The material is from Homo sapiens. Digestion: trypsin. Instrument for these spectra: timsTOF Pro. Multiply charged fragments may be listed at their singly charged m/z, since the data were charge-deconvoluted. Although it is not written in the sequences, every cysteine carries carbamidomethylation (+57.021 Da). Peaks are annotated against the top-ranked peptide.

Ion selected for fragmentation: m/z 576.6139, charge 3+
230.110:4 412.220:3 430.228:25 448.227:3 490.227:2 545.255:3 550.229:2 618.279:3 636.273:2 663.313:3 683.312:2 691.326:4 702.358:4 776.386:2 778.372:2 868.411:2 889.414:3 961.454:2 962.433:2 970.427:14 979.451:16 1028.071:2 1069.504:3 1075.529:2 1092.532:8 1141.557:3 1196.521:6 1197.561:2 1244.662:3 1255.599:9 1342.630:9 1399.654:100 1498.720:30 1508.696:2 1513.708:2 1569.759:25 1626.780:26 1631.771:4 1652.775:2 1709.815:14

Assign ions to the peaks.
430.228 is y4 | 545.255 is y5 +D | 979.451 is y8 +YDR | 490.227 is y8²⁺ | 1092.532 is y9 +I | 1255.599 is y10 +Y | 1342.630 is y11 +S | 1399.654 is y12 +G | 1498.720 is y13 +V | 1569.759 is y14 +A | 1626.780 is y15 +G | 412.220 is y4-H2O | 962.433 is y8-NH3 | 663.313 is y11-NH3²⁺ | 691.326 is y12-H2O²⁺ | 776.386 is y14-H2O²⁺ | 550.229 is internal YDRD

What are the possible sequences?
TGAVGSYIYDRDPEGK (confident, 99%)

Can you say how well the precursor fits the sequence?
Using the theoretical m/z of 576.6127, one obtains an error of +2.1 ppm.